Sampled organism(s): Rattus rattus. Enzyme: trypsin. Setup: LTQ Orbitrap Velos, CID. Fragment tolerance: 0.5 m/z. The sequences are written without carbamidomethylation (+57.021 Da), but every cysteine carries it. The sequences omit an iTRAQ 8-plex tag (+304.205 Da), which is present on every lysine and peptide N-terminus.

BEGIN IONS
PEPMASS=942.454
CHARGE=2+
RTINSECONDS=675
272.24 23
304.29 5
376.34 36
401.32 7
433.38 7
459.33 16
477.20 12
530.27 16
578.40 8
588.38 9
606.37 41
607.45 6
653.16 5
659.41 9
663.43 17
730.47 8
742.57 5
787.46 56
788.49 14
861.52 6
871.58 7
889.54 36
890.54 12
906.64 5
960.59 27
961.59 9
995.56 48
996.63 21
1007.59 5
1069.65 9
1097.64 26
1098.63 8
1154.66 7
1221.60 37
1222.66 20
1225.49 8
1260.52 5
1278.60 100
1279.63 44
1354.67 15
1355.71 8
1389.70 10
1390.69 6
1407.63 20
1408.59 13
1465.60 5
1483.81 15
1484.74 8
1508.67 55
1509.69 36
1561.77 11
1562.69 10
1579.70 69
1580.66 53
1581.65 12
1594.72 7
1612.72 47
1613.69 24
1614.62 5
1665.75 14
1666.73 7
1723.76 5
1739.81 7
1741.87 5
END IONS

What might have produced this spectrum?
- ATEGPEAHGAEEEPR	99%

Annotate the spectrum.
272.24 y(2); 376.34 b(1); 401.32 y(3); 459.33 b(2)-H2O; 477.20 b(2); 530.27 y(4); 578.40 a(3); 588.38 b(3)-H2O; 606.37 b(3); 607.45 b(3) iso1; 659.41 y(5); 663.43 b(4); 730.47 y(6); 787.46 y(7); 788.49 y(7) iso1; 861.52 a(6); 871.58 b(6)-H2O; 889.54 b(6); 890.54 b(6) iso1; 960.59 b(7); 961.59 b(7) iso1; 995.56 y(9); 996.63 y(9) iso1; 1069.65 a(8); 1097.64 b(8); 1098.63 b(8) iso1; 1154.66 b(9); 1221.60 y(11); 1222.66 y(11) iso1; 1260.52 y(12)-H2O; 1278.60 y(12); 1279.63 y(12) iso1; 1354.67 b(11); 1355.71 b(11) iso1; 1389.70 y(13)-H2O; 1407.63 y(13); 1408.59 y(13) iso1; 1465.60 b(12)-H2O; 1483.81 b(12); 1484.74 b(12) iso1; 1508.67 y(14); 1509.69 y(14) iso1; 1594.72 b(13)-H2O; 1612.72 b(13); 1613.69 b(13) iso1

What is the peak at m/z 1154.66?
m/z 1154.66 = b(9); the first 9 residues (ATEGPEAHG), charge 1+.

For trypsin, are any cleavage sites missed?
It has none.

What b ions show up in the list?
b1, b2, b3, b4, b6, b7, b8, b9, b11, b12 and b13.